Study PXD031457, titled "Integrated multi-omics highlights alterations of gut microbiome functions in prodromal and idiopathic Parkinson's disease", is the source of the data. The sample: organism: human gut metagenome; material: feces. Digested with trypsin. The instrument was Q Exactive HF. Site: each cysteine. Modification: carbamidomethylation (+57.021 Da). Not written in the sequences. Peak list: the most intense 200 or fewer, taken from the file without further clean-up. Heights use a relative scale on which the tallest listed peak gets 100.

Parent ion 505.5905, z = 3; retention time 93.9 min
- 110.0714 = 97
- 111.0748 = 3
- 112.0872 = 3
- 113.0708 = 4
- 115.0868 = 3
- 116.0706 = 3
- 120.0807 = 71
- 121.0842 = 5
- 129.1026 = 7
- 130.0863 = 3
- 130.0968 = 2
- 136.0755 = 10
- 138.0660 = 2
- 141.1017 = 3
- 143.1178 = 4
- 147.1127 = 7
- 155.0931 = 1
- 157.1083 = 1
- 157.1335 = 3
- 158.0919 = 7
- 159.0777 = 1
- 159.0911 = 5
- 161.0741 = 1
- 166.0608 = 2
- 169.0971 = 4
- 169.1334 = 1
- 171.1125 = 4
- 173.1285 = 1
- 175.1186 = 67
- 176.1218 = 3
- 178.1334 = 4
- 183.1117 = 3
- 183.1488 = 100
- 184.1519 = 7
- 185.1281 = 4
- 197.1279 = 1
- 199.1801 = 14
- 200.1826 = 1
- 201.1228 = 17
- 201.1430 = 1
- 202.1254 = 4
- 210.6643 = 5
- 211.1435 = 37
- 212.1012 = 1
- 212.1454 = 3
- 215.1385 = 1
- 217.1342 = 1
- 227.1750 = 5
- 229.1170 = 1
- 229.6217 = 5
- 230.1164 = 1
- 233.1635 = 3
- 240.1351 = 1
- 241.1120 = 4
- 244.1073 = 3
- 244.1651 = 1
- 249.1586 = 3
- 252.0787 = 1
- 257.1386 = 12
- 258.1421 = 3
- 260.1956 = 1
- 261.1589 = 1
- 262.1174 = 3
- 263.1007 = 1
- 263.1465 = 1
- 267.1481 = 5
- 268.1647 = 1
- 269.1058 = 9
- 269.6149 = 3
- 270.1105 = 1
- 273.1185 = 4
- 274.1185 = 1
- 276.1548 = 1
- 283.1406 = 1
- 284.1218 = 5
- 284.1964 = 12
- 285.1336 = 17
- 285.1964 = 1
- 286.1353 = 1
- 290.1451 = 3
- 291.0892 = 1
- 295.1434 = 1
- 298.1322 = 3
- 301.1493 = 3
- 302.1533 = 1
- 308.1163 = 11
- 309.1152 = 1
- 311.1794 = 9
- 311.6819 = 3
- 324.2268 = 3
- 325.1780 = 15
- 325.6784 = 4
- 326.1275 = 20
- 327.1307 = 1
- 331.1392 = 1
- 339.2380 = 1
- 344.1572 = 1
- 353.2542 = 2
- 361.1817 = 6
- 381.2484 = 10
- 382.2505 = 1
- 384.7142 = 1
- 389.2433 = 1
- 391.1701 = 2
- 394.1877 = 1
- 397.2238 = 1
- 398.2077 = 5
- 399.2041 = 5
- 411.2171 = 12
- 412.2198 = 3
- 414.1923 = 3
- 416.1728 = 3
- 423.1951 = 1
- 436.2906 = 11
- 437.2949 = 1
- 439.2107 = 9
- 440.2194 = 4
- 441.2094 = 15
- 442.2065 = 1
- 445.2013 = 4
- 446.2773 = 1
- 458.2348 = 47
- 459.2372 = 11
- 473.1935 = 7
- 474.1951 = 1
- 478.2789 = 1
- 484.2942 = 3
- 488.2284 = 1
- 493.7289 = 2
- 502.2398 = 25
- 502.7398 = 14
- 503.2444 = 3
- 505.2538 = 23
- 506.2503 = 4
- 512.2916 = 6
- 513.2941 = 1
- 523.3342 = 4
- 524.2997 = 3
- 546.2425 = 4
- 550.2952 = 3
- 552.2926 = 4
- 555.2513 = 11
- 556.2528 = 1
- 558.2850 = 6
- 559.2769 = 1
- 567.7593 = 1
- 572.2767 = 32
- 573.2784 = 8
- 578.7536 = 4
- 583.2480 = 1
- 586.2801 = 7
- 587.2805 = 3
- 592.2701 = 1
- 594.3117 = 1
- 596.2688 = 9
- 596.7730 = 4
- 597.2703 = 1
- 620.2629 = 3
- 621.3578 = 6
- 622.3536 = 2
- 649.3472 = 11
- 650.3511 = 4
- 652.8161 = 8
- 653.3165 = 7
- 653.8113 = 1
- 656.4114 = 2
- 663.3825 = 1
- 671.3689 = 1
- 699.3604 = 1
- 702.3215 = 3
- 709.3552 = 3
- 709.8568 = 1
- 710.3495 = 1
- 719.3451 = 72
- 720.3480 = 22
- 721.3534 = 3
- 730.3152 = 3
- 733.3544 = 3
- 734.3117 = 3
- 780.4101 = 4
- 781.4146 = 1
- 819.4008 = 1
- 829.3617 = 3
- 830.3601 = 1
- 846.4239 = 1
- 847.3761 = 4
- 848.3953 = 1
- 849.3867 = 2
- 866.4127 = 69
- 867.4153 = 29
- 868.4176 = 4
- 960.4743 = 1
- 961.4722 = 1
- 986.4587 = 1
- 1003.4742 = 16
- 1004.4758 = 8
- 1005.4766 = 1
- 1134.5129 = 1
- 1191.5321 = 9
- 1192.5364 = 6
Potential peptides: {"PLIGMHFFNPADR": "99%"}
Molecular formula: C70H103N19O17S
Precursor error: -0.2 ppm
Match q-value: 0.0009
Annotation: imm H 110.0714 | imm H+i 111.0748 | imm R-NH3 112.0872 | imm F 120.0807 | imm F+i 121.0842 | int. PA-CO 141.1017 | int. IG-CO 143.1178 | y1-H2O 157.1083 | y1-NH3 158.0919 | int. PA 169.0971 | int. IG 171.1125 | y1 175.1186 | y1+i 176.1218 | a2 183.1488 | a2+i 184.1519 | int. LI-CO 199.1801 | int. LI-CO+i 200.1826 | b2 211.1435 | int. NP 212.1012 | b2+i 212.1454 | int. LI 227.1750 | y4(2+) 229.6217 | int. MH-CO 241.1120 | int. HF-CO 257.1386 | int. HF-CO+i 258.1421 | int. FN 262.1174 | int. FF-CO 267.1481 | int. MH 269.1058 | int. MH+i 270.1105 | y2-NH3 273.1185 | int. NPA 283.1406 | int. PAD 284.1218 | int. LIG 284.1964 | int. HF 285.1336 | int. HF+i 286.1353 | y2 290.1451 | int. FF 295.1434 | int. IGM 302.1533 | b3 324.2268 | b6(2+) 325.1780 | b6(2+)+i 325.6784 | int. GMH 326.1275 | int. GMH+i 327.1307 | y3-NH3 344.1572 | a4 353.2542 | y3 361.1817 | b4 381.2484 | b4+i 382.2505 | int. MHF 416.1728 | int. IGMH 439.2107 | y4-H2O 440.2194 | y4-NH3 441.2094 | y4 458.2348 | y4+i 459.2372 | int. GMHF 473.1935 | int. GMHF+i 474.1951 | a5 484.2942 | y8-NH3(2+) 493.7289 | y8(2+) 502.2398 | y8(2+)+i 502.7398 | y8(2+)+2i 503.2444 | b5 512.2916 | b5+i 513.2941 | int. HFFN 546.2425 | y5-NH3 555.2513 | y5-NH3+i 556.2528 | y9(2+) 567.7593 | y5 572.2767 | y5+i 573.2784 | y10(2+) 596.2688 | y10(2+)+i 596.7730 | y10(2+)+2i 597.2703 | b6 649.3472 | b6+i 650.3511 | y11(2+) 652.8161 | y11(2+)+i 653.3165 | y6-NH3 702.3215 | y12(2+) 709.3552 | y12(2+)+i 709.8568 | y6 719.3451 | y6+i 720.3480 | y6+2i 721.3534 | y7-H2O 848.3953 | y7-NH3 849.3867 | y7 866.4127 | y7+i 867.4153 | y7+2i 868.4176 | y8 1003.4742 | y8+i 1004.4758 | y8+2i 1005.4766 | y9 1134.5129 | y10 1191.5321 | y10+i 1192.5364